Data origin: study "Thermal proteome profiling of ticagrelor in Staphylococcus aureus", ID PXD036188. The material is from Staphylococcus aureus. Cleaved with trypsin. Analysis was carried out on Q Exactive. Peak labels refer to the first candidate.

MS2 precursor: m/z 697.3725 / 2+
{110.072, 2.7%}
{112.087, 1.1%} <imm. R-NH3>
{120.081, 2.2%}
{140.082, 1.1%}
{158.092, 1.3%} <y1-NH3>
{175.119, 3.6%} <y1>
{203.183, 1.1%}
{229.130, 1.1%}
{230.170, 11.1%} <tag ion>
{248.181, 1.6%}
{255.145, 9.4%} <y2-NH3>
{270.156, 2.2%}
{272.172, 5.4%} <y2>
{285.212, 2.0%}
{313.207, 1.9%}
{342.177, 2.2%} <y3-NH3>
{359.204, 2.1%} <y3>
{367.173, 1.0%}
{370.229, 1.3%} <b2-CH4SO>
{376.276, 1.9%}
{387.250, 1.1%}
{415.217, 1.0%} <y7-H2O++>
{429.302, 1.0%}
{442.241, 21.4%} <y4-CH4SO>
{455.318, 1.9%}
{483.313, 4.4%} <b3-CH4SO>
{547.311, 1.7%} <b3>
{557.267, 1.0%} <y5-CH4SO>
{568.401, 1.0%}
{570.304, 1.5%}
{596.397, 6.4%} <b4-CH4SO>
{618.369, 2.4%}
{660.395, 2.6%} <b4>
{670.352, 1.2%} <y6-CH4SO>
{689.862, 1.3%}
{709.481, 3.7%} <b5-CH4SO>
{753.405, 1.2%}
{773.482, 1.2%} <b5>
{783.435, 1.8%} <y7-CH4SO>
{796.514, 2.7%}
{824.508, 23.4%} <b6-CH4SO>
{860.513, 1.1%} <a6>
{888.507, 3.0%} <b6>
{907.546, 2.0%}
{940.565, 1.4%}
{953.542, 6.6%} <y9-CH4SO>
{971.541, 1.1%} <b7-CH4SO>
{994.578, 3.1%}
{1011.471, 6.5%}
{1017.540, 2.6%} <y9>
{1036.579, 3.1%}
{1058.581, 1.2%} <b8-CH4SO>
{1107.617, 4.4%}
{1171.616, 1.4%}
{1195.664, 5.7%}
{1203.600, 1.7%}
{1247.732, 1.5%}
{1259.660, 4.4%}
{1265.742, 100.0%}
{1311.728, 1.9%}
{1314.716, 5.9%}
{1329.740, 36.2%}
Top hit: [+229.1629]-M[+15.9949]GLLLDM[+15.9949]SPR
Reliability: very likely, 90%
PTMs: a TMT 6/10/11-plex tag on the N-terminus, oxidation on M1 and oxidation on M7 | Monoisotopic mass: 1392.7308 Da | Precursor mass error: -0.3 ppm